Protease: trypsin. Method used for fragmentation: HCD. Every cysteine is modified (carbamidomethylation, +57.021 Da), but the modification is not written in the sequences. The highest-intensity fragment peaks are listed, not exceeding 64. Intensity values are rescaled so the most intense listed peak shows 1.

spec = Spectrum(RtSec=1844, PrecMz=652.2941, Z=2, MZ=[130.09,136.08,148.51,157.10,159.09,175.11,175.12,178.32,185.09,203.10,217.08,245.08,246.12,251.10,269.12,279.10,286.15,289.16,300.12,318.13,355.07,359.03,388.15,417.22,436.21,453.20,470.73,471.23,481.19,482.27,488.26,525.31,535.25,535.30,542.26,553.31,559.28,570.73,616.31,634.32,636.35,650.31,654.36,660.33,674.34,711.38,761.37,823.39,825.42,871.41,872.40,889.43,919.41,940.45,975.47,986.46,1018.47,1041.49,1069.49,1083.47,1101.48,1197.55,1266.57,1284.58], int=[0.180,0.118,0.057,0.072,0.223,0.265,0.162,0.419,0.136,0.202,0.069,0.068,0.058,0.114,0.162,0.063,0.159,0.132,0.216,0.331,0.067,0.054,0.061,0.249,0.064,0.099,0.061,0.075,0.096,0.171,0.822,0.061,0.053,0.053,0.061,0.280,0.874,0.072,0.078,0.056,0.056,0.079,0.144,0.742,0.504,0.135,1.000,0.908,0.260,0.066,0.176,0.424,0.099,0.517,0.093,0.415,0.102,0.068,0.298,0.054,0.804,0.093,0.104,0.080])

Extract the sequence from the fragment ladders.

Precursor m/z = 652.2941, charge = 2+, neutral mass = 1302.574 Da.

Reading the y ions from the C-terminus, with water plus a proton (19.018) as the start:
y1 175.12: +156.10 = R
y(n) 559.28: +384.16 = residues not identified by this step
y(n) 660.33: +101.05 = T
y(n) 823.39: +163.06 = Y
y(n) 986.46: +163.07 = Y
y(n) 1101.48: +115.02 = D
Delta (MH+ - last y): 202.10 = a mass that would fit T + T

b-ion ladder, read starting at the N-terminus, from a single proton (1.007):
b2 203.10: +202.09 = a gap (could be A + M, or T + T, in either order)
b3 318.13: +115.03 = D
b4 481.19: +163.06 = Y

Reading, N- to C-terminus: [202.09]DYYT[384.16]R (unresolved stretches are given as masses).

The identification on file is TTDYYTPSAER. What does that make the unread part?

TT weighs 202.095, for the gap of 202.09.
PSAE weighs 384.164, for the gap of 384.16.
Peptide mass: 1302.573 Da (calculated).

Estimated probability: 0.99
Fragment matches: 175.12 y1 +R | 559.28 y5 | 660.33 y6 +T | 823.39 y7 +Y | 986.46 y8 +Y | 1101.48 y9 +D | 203.10 b2 +TT | 318.13 b3 +D | 481.19 b4 +Y | 286.15 y2-H2O | 542.26 y5-NH3 | 1083.47 y9-H2O | 185.09 b2-H2O | 300.12 b3-H2O | 175.11 a2 | 453.20 a4 | 217.08 internal-TD | 251.10 internal-DY-CO | 279.10 internal-DY | 136.08 imm(Y)